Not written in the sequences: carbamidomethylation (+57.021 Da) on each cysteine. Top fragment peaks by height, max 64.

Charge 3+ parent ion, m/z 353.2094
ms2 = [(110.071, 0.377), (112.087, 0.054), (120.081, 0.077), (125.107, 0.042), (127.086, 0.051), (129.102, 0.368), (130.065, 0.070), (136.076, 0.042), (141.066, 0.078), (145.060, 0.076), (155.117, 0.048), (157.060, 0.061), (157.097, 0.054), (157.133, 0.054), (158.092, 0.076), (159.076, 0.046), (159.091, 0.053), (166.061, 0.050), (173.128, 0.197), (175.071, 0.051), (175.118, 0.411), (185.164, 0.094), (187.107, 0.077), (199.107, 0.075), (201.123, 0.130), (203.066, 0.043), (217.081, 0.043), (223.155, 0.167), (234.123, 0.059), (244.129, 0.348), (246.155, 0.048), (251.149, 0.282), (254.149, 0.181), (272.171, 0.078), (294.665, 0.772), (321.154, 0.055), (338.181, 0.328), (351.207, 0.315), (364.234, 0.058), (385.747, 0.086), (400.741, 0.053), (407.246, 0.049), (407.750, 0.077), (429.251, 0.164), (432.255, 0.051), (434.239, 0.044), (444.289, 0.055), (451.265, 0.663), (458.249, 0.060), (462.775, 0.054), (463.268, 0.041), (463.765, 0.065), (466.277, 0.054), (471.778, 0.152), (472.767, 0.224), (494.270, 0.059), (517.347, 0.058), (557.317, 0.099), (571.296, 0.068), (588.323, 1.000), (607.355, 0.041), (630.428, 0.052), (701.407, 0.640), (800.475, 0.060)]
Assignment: LSGVLHIYR
Assignment confidence: 99%
PTMs: none
Molecular formula: C49H80N14O12
Theoretical neutral mass: 1056.6080 Da
Error: -1.6 ppm
Matched intensity: 75%
Observed mass: 1056.606 Da
Order taken from the database: none
Matched peaks:
110.071 → immonium H
112.087 → immonium R-NH3
129.102 → internal GV-CO
136.076 → immonium Y
145.060 → internal SG
157.097 → internal GV
158.092 → y1-NH3
173.128 → a2
175.118 → y1
201.123 → b2
223.155 → internal LH-CO
244.129 → internal SGV
251.149 → internal LH
294.665 → y4^2+
321.154 → y2-NH3
338.181 → y2
351.207 → y5^2+
364.234 → internal LHI
400.741 → y6^2+
429.251 → y7^2+
434.239 → y3-NH3
451.265 → y3
463.765 → y8-H2O^2+
472.767 → y8^2+
571.296 → y4-NH3
588.323 → y4
607.355 → b6
701.407 → y5
800.475 → y6

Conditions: The proteins were cleaved with trypsin. Instrument | Q Exactive HF-X.